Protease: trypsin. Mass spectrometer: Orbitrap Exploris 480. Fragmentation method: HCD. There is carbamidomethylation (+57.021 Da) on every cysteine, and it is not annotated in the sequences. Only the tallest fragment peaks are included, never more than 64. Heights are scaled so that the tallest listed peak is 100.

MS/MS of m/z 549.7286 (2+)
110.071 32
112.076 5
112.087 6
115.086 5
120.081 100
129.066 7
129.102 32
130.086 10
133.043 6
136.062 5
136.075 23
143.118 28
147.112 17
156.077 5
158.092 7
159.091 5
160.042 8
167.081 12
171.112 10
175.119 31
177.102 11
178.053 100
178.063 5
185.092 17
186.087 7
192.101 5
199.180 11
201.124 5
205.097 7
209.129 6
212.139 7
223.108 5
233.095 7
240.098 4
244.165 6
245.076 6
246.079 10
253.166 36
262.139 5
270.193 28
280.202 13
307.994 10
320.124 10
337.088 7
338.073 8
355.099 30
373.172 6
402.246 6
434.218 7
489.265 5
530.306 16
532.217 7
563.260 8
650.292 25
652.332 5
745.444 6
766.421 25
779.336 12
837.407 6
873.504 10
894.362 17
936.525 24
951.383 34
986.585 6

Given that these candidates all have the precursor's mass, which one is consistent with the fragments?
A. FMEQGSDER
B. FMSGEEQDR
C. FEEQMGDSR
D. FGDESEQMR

D, FGDESEQMR. Matches (b and y ions) = 2 for A, 2 for B, 2 for C and 9 for D.

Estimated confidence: confident
Ions assigned: 175.119 y1 | 434.218 y3 | 563.260 y4 | 650.292 y5 | 779.336 y6 | 894.362 y7 | 951.383 y8 | 205.097 b2 | 320.124 b3 | 158.092 y1-NH3 | 177.102 a2 | 112.087 imm(R-NH3) | 120.081 imm(F)